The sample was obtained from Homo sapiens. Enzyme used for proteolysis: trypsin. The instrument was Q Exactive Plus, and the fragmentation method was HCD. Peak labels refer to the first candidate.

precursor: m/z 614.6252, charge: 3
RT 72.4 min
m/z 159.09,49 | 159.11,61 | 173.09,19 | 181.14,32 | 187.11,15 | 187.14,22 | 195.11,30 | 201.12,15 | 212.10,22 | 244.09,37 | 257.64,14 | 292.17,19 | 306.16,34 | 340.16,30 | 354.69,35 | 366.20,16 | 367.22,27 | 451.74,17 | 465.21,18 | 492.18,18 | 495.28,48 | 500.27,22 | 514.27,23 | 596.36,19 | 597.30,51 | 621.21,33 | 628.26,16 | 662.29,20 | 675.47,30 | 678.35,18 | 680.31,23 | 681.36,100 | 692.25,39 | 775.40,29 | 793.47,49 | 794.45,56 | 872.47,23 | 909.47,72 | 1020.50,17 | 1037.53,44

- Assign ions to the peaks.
  181.14 y1, 367.22 y2, 495.28 y3, 681.36 y4, 794.45 y5, 909.47 y6, 1037.53 y7, 492.18 b4, 692.25 b6, 1020.50 y7-NH3, 628.26 b6-CH4SO, 244.09 int(DQ), 159.09 W immonium

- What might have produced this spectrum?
  M[Oxidation]TDQEAIQDLWQWR[Label:13C(6)] - 0.99

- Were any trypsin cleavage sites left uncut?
  It has none.

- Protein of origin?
  Nucleophosmin (NPM1, P06748), residues 278 to 291.

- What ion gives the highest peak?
  At m/z 681.36: y4, corresponding to the last 4 residues (WQWR), charge 1+.